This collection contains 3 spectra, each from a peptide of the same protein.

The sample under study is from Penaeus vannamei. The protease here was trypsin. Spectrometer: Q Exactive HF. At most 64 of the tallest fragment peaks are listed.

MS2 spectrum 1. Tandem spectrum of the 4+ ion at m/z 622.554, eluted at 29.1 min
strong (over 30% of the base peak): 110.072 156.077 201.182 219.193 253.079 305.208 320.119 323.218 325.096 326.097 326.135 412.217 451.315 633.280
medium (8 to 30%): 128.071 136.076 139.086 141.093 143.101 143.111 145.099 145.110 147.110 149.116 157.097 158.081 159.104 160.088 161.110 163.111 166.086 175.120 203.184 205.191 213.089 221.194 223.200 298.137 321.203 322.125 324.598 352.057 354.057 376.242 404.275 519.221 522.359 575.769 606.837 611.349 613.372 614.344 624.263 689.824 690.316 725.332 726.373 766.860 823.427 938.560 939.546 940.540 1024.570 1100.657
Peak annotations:
110.072 imm(H)
412.217 y4++
451.315 y1
519.221 b6++
575.769 b7++
611.349 y2
633.280 b8++
689.824 b9++
725.332 b10++
726.373 y3
766.860 b11-H2O++
823.427 y4
Putative IDs:
1. [iTRAQ8plex]-SC[Carbamidomethyl]SHTC[Carbamidomethyl]LDLATNPDC[Carbamidomethyl]K[iTRAQ8plex] (99%)

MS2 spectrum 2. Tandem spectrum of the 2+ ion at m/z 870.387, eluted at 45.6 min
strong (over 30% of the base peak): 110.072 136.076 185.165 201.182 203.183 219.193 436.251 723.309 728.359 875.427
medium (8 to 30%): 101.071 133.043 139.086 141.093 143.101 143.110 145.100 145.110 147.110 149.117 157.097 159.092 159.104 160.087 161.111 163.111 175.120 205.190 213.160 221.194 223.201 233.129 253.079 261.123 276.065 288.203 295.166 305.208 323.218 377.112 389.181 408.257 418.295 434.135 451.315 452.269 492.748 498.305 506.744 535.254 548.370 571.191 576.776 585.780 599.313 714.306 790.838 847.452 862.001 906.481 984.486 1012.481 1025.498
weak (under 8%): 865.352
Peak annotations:
110.072 imm(H)
133.043 imm(C(cam))
136.076 imm(Y)
295.166 y2
377.112 internal-TC[Carbamidomethyl]D
408.257 a1
434.135 internal-GTC[Carbamidomethyl]D
436.251 b1
506.744 b5++
535.254 b6++
576.776 b7-H2O++
585.780 b7++
599.313 b2
714.306 b9-H2O++
723.309 b9++
728.359 b3
865.352 y7
875.427 b4
984.486 a5
1012.481 b5
Putative IDs:
1. [iTRAQ8plex]-MYEFHGTC[Carbamidomethyl]DYL (99%)

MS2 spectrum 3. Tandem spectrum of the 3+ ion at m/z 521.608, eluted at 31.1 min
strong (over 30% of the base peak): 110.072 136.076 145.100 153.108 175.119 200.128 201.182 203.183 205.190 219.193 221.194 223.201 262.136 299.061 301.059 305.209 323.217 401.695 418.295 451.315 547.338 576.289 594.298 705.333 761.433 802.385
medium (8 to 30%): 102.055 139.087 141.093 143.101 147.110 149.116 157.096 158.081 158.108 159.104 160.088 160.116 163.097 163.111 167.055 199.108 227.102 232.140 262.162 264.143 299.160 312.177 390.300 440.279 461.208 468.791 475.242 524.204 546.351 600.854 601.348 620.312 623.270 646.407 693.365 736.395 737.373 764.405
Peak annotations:
102.055 imm(E)
110.072 imm(H)
136.076 imm(Y)
175.119 y1
312.177 y2
390.300 a1
401.695 y6++
418.295 b1
475.242 y3
547.338 b2
576.289 y4
646.407 b3
705.333 y5
761.433 b4
802.385 y6
Putative IDs:
1. [iTRAQ8plex]-LEVDPETYHR (99%)

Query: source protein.
Hemocytin (C7M84_019117, A0A3R7QC43).

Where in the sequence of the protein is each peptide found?
LEVDPETYHR (228-237), SCSHTCLDLATNPDCK (297-312), MYEFHGTCDYL (504-514).

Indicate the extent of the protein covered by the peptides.
The peptides include 37 of the 890 residues of the protein (4%).